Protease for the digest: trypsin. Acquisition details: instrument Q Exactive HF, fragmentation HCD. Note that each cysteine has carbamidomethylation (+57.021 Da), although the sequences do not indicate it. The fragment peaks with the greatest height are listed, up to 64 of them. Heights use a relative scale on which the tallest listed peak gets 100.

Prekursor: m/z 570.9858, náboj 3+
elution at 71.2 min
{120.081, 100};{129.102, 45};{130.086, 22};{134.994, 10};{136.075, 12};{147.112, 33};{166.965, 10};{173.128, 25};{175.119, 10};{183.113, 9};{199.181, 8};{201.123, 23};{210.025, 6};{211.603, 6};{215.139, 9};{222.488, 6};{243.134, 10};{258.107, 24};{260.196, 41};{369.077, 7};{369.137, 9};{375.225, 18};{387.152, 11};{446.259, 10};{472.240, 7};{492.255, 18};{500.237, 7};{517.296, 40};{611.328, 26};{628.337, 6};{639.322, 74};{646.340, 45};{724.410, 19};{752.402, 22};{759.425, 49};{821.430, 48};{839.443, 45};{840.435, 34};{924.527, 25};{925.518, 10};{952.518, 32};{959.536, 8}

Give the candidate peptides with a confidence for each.
RFSTFLSLLEAADLK - 99%

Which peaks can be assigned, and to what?
120.08 = imm(F); 129.10 = y1-H2O; 130.09 = y1-NH3; 147.11 = y1; 173.13 = int(LS-CO); 183.11 = int(LS-H2O); 201.12 = int(LS); 215.14 = int(LE-CO); 243.13 = int(LE); 258.11 = int(AAD); 260.20 = y2; 375.23 = y3; 387.15 = int(EAAD); 446.26 = y4; 492.26 = b4; 517.30 = y5; 611.33 = a5; 639.32 = b5; 646.34 = y6; 724.41 = a6; 752.40 = b6; 759.43 = y7; 821.43 = b7-H2O; 839.44 = b7; 924.53 = a8; 952.52 = b8; 959.54 = y9

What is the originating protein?
Periostin (POSTN, Q15063), residues 508 to 522.

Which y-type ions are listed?
y1, y2, y3, y4, y5, y6, y7 and y9.